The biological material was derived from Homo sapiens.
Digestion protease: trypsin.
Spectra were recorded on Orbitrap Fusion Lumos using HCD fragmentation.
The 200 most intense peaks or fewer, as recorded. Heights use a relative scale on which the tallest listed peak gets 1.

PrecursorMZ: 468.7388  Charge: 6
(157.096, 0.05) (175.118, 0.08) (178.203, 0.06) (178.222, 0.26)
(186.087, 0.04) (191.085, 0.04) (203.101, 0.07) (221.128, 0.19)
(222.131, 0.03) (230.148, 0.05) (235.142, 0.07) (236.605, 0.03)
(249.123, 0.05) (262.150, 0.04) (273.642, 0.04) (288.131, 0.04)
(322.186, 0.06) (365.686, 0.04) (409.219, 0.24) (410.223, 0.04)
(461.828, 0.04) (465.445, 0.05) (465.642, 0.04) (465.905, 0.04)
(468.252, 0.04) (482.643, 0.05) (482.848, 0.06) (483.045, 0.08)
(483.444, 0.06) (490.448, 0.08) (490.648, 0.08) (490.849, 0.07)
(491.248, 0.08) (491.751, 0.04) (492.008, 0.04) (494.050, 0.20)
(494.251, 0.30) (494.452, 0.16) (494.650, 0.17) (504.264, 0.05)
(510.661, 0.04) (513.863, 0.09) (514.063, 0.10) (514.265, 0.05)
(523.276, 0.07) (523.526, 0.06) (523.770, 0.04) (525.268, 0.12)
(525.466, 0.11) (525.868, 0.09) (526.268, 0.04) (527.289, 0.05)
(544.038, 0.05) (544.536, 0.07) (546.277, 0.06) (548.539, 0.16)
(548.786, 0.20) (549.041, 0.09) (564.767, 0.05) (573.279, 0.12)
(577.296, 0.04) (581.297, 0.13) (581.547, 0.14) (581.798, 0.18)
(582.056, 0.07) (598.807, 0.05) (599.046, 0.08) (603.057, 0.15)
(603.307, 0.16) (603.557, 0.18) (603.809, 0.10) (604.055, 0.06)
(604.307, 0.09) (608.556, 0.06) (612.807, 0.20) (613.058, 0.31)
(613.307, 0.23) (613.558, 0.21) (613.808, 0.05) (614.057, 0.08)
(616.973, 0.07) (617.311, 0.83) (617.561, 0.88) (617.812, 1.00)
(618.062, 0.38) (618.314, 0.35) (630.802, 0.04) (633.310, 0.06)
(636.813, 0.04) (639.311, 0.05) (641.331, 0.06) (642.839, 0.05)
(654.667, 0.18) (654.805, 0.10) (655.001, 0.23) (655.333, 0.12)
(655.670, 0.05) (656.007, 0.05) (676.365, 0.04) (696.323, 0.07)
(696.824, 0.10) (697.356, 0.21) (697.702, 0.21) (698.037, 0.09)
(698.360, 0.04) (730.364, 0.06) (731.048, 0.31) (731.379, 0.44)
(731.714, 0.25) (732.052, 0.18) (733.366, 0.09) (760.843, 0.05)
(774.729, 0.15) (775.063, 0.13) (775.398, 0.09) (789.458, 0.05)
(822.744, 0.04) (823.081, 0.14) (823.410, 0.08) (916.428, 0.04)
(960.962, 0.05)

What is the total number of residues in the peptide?
Number of residues: 27.

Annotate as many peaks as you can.
175.118 = y1+ +R | 262.150 = y2+ +S | 409.219 = y3+ +F | 546.277 = y4+ +H | 273.642 = y4++ | 633.310 = y5+ +S | 730.364 = y6+ +P | 365.686 = y6++ | 616.973 = y16+++ | 654.667 = y17+++ +I | 731.048 = y19+++ +TK | 774.729 = y20+++ +M | 822.744 = y22+++ +GS | 186.087 = b3+ +GGA | 465.905 = prec-NH3^6 | 410.223 = y3+ iso1 | 655.001 = y17+++ iso1 | 655.333 = y17+++ iso2 | 655.670 = y17+++ iso3 | 731.379 = y19+++ iso1 | 731.714 = y19+++ iso2 | 732.052 = y19+++ iso3 | 775.063 = y20+++ iso1 | 775.398 = y20+++ iso2

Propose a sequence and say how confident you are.
GGAGVGSMTKIYGGRQRNGVMPSHFSR (prob. 99%)

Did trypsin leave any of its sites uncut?
Uncut after K10, R15 and R17; total 3.

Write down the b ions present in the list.
b3.